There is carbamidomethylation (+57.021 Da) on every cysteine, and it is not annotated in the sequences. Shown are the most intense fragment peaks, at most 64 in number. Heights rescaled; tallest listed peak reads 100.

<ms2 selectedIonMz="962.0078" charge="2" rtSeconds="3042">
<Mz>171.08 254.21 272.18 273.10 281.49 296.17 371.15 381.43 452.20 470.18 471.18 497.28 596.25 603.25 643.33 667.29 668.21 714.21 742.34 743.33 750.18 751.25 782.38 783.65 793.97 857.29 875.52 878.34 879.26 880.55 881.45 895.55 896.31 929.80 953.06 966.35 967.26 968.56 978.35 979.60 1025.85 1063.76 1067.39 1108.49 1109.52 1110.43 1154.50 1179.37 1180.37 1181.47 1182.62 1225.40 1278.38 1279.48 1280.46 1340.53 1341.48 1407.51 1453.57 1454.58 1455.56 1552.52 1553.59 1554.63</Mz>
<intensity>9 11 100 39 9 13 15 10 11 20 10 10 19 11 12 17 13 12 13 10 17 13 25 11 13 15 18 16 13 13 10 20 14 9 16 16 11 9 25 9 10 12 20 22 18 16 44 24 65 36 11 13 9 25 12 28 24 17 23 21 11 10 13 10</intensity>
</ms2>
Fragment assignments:
- 596.25: y5
- 667.29: y6 +A
- 782.38: y7 +D
- 895.55: y8 +I
- 966.35: y9 +A
- 1067.39: y10 +T
- 1154.50: y11 +S
- 1225.40: y12 +A
- 1340.53: y13 +D
- 1453.57: y14 +I
- 1552.52: y15 +V
- 272.18: b3 +SSP
- 371.15: b4 +V
- 470.18: b5 +V
- 878.34: y8-NH3
- 254.21: b3-H2O
- 452.20: b5-H2O
- 953.06: p-H2O++
- 967.26: y9 isotope
- 1341.48: y13 isotope
- 1454.58: y14 isotope
Proposed peptide: SSPVVIDASTAIDAPSNLR[Label:13C(6)15N(4)]
Conf.: very strong
Runners-up: nothing close
PTMs: a heavy SILAC label on R19 | Formula: C75[13C]6H137N19[15N]4O30 | Monoisotopic mass: 1921.9984 Da | Backbone bonds with an ion: 12 of 18 | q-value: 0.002

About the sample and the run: Sample organism: Sus scrofa domesticus. The protein sample was treated with trypsin for digestion. These are HCD spectra acquired on Orbitrap Fusion Lumos. Fragment tolerance: 0.5 m/z.